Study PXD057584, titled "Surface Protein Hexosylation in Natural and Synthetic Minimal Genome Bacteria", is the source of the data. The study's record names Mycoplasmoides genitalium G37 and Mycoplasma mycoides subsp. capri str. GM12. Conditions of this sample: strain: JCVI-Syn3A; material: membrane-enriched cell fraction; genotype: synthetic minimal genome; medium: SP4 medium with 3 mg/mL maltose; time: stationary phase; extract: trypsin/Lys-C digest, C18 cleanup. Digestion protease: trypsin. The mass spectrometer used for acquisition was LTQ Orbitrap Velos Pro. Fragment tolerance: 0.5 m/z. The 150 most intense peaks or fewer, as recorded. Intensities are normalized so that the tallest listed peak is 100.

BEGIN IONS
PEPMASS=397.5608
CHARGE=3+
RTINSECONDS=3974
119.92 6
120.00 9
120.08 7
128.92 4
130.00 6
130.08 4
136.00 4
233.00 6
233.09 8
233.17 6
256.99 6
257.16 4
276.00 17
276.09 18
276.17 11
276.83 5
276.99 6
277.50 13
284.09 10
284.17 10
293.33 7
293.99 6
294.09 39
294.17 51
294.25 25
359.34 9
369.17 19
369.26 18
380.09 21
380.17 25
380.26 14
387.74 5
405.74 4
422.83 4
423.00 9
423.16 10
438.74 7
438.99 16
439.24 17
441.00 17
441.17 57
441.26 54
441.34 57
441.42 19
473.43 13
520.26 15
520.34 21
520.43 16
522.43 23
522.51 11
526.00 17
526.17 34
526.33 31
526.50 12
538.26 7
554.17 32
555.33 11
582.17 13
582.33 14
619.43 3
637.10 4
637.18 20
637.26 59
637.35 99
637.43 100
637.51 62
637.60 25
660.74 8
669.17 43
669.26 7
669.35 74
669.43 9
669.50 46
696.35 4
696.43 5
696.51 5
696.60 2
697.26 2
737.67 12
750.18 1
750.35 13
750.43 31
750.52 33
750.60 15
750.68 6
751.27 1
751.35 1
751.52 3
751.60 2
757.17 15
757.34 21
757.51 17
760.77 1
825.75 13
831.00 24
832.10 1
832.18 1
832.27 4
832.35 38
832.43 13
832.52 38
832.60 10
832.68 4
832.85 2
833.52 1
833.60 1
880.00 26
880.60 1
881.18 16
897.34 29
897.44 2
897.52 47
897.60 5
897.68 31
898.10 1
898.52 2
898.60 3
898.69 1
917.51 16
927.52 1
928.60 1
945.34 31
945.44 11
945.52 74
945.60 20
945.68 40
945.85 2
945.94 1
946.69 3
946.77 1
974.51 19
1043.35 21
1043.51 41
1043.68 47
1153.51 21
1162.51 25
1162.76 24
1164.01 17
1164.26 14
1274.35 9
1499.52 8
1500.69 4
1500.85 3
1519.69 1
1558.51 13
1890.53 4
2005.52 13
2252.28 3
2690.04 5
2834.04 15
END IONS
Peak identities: 359.34 y3+ +LVK, 522.43 y4+ +Y, 637.43 y5+ +D, 750.52 y6+ +L, 897.52 y7+ +F, 294.17 b2+ +RH, 441.34 b3+ +F, 554.17 b4+ +L, 277.50 b4++, 669.35 b5+ +D, 832.35 b6+ +Y, 945.52 b7+ +L, 473.43 b7++, 130.00 y1-NH3+, 619.43 y5-H2O+, 276.09 b2-H2O+, 423.16 b3-H2O+, 120.00 Imm-F, 136.00 Imm-Y, 555.33 b4+ 13C
Proposed sequence: RHFLDYLVK
Confidence: 0.99
Other possibilities: none close
PTMs: none | Molecular formula: C57H87N15O13 | Calculated mass: 1189.6608 Da | Precursor mass error: -0.2 ppm | Intensity explained: 25%